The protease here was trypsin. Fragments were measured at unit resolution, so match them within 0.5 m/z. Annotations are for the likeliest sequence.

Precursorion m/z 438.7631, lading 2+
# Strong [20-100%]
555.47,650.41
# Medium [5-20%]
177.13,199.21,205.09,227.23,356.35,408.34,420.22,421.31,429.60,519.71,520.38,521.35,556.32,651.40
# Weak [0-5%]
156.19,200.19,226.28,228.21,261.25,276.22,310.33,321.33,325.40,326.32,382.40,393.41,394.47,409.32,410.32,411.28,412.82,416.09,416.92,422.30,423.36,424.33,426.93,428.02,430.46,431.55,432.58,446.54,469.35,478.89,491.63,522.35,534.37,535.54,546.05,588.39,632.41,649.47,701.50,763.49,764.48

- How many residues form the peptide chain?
  Length: 7 residues.

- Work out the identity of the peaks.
  y3 +FNK at 408.34 | y4 +I at 521.35 | y5 +E at 650.41 | y6 +L at 763.49 | b2 +LL at 227.23 | b3 +E at 356.35 | b4 +I at 469.35 | a2 at 199.21 | parent-H2O++ at 429.60 | y3 M+1 at 409.32 | y4 M+1 at 522.35 | y5 M+1 at 651.40 | y6 M+1 at 764.48

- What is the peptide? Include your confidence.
  - LLEIFNK 98%

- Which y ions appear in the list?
  y3, y4, y5 and y6.

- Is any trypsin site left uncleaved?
  The peptide contains none.

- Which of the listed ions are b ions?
  b2, b3 and b4.

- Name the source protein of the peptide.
  NCK-interacting protein with SH3 domain (CGI_10018668, K1QU17), residues 617 to 623; the same sequence is also encoded elsewhere (other genes: 1).